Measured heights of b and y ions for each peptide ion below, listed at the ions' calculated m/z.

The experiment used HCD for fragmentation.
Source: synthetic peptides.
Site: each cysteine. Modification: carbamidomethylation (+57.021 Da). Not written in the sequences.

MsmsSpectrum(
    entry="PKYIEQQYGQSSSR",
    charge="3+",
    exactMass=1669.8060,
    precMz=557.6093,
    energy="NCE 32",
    mz=np.array([175.1190, 226.1550, 262.1510, 316.1761, 349.1830, 380.2054, 389.2183, 392.6828, 436.2150, 444.2347, 502.3024, 564.2736, 621.2951, 631.3450, 759.4036, 784.3584, 787.3839, 887.4622, 912.4170, 1040.4756, 1107.5470, 1169.5182]),
    rel=np.array([5.00, 12.00, 5.00, 1.00, 12.00, 9.00, 13.00, 2.00, 40.99, 5.00, 7.00, 22.00, 100.00, 8.00, 9.00, 52.00, 1.00, 14.00, 11.00, 2.00, 2.00, 2.00]),
    ion=["y1", "b2", "y2", "b5^2+", "y3", "b6^2+", "b3", "y7^2+", "y4", "b7^2+", "b4", "y5", "y6", "b5", "b6", "y7", "y13^2+", "b7", "y8", "y9", "b9", "y10"]
)

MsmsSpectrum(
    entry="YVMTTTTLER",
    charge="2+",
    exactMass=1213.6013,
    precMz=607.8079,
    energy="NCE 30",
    mz=np.array([175.1190, 263.1390, 304.1616, 394.1795, 417.2456, 476.7420, 495.2272, 518.2933, 619.3409, 720.3887, 821.4363, 952.4768, 1051.5452]),
    rel=np.array([7.00, 36.01, 2.00, 2.00, 3.00, 1.00, 1.00, 5.00, 13.00, 25.00, 42.99, 100.00, 6.00]),
    ion=["y1", "b2", "y2", "b3", "y3", "y8^2+", "b4", "y4", "y5", "y6", "y7", "y8", "y9"]
)

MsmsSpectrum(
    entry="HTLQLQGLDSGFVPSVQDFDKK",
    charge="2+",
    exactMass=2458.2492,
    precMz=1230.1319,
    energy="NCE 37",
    mz=np.array([147.1128, 239.1139, 275.2078, 352.1979, 390.2347, 480.2565, 537.3031, 593.3406, 652.3301, 721.3992, 778.4206, 780.3887, 879.4570, 891.5047, 1006.5316, 1063.5419, 1150.5851, 1162.6102, 1297.6536, 1396.7219, 1453.7322]),
    rel=np.array([22.00, 91.99, 45.00, 23.00, 12.00, 56.01, 30.00, 34.01, 21.00, 18.01, 11.00, 23.00, 8.00, 12.00, 15.00, 100.00, 16.00, 11.00, 21.00, 13.00, 9.00]),
    ion=["y1", "b2", "y2", "b3", "y3", "b4", "y4", "b5", "y5", "b6", "b7", "y6", "y7", "b8", "b9", "y9", "b11", "y10", "b12", "b13", "y13"]
)

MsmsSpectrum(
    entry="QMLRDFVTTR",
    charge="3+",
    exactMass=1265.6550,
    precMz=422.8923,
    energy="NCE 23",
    mz=np.array([175.1190, 189.1108, 238.6450, 276.1666, 377.2143, 447.7432, 476.2827, 504.2853, 569.8055, 623.3511, 791.3868]),
    rel=np.array([6.25, 6.25, 3.12, 9.38, 100.00, 12.50, 31.25, 40.62, 18.75, 3.12, 3.12]),
    ion=["y1", "y3^2+", "y4^2+", "y2", "y3", "y7^2+", "y4", "y8^2+", "y9^2+", "y5", "b6"]
)

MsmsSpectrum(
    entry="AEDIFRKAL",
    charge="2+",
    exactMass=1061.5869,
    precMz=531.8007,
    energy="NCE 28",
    mz=np.array([132.1019, 201.0870, 203.1390, 316.1139, 331.2340, 374.2474, 429.1980, 430.7349, 431.7609, 466.2534, 496.2822, 634.4035, 732.3675, 747.4875, 860.4625, 862.5145, 991.5571]),
    rel=np.array([12.00, 45.00, 10.00, 46.00, 5.00, 17.00, 5.00, 7.00, 56.01, 62.99, 31.01, 60.99, 7.00, 28.00, 18.99, 100.00, 6.00]),
    ion=["y1", "b2", "y2", "b3", "y3", "y6^2+", "b4", "b7^2+", "y7^2+", "b8^2+", "y8^2+", "y5", "b6", "y6", "b7", "y7", "y8"]
)

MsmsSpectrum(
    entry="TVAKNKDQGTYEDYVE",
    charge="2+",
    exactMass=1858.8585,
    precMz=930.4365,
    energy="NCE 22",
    mz=np.array([725.8441, 757.4203, 807.3757, 830.3785, 856.9099]),
    rel=np.array([33.33, 11.11, 44.43, 22.22, 100.00]),
    ion=["b13^2+", "b7", "b14^2+", "y14^2+", "b15^2+"]
)

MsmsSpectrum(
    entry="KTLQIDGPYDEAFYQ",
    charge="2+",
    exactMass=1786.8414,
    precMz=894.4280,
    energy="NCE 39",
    mz=np.array([147.0764, 230.1499, 310.1397, 343.2340, 471.2926, 566.2877, 584.3766, 657.2878, 699.4036, 756.4250, 1016.5411, 1131.5681, 1260.6107, 1331.6478]),
    rel=np.array([100.00, 3.00, 56.01, 5.00, 8.00, 2.00, 11.00, 2.00, 17.00, 14.00, 5.00, 11.00, 3.00, 2.00]),
    ion=["y1", "b2", "y2", "b3", "b4", "b10^2+", "b5", "y5", "b6", "b7", "b9", "b10", "b11", "b12"]
)

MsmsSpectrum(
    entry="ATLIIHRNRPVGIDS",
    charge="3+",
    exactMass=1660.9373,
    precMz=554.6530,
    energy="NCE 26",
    mz=np.array([106.0499, 173.0921, 221.0768, 286.1761, 399.2602, 507.2780, 538.3278, 575.8074, 632.3495, 636.3884, 664.8991, 688.8915, 721.4412, 745.4335, 778.9547, 795.9573]),
    rel=np.array([22.00, 28.00, 28.00, 5.00, 4.00, 5.00, 2.00, 13.00, 41.99, 12.00, 8.00, 66.02, 36.01, 100.00, 45.00, 16.00]),
    ion=["y1", "b2", "y2", "b3", "b4", "y9^2+", "b9^2+", "y10^2+", "y11^2+", "b11^2+", "b12^2+", "y12^2+", "b13^2+", "y13^2+", "b14^2+", "y14^2+"]
)

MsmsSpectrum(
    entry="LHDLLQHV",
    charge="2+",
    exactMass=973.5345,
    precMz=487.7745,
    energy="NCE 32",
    mz=np.array([118.0863, 240.1343, 251.1503, 255.1452, 366.1772, 383.2037, 431.2325, 479.2613, 496.2878, 592.3453, 609.3719, 720.4039, 724.3988, 857.4628, 861.4577]),
    rel=np.array([37.99, 11.00, 73.00, 66.99, 47.00, 11.00, 100.00, 33.01, 10.00, 15.00, 10.00, 24.00, 50.00, 8.00, 10.00]),
    ion=["y1", "b4^2+", "b2", "y2", "b3", "y3", "y7^2+", "b4", "y4", "b5", "y5", "b6", "y6", "b7", "y7"]
)